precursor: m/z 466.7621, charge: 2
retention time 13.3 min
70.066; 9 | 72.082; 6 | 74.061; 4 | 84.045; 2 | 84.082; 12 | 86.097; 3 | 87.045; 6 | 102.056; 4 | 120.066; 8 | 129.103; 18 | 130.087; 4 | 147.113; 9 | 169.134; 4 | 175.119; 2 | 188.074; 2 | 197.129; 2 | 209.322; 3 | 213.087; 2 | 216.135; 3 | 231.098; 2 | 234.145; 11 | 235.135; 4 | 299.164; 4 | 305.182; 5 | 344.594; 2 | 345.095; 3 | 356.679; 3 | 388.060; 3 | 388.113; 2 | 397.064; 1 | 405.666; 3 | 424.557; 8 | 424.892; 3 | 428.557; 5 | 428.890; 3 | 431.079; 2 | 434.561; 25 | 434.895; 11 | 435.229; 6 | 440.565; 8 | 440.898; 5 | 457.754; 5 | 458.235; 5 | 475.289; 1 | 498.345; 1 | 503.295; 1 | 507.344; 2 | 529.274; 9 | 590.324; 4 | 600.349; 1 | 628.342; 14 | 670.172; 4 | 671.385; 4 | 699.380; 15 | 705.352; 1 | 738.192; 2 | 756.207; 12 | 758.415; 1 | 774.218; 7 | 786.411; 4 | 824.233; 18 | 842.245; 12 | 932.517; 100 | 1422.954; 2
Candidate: SRVDAVASK
How sure: 0.99
Runners-up: none close
Mods: none; Monoisotopic mass: 931.5087 Da; Mass error: +1.0 ppm; Matched intensity: 51%; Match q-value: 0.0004; Protein match: Charged multivesicular body protein 1a (CHMP1A, Q9HD42); Protein positions: 67-75; Protein's organism: Homo sapiens; Neutral mass: 931.510 Da; Order not fixed by the main ion series: S1-D4
Peak labels:
147.113 y1
234.145 y2
305.182 y3
475.289 y5
458.235 b4
529.274 b5
628.342 b6
699.380 b7
786.411 b8
129.103 y1-H2O
130.087 y1-NH3
216.135 y2-H2O
600.349 a6
671.385 a7
758.415 a8
457.754 parent-H2O^2+
932.517 parent
72.082 imm. V
84.082 imm. K-NH3

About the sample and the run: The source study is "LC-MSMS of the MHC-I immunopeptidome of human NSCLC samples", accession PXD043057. Source species: Homo sapiens. The peptides went into the measurement without being digested by a protease. MS used: orbitrap.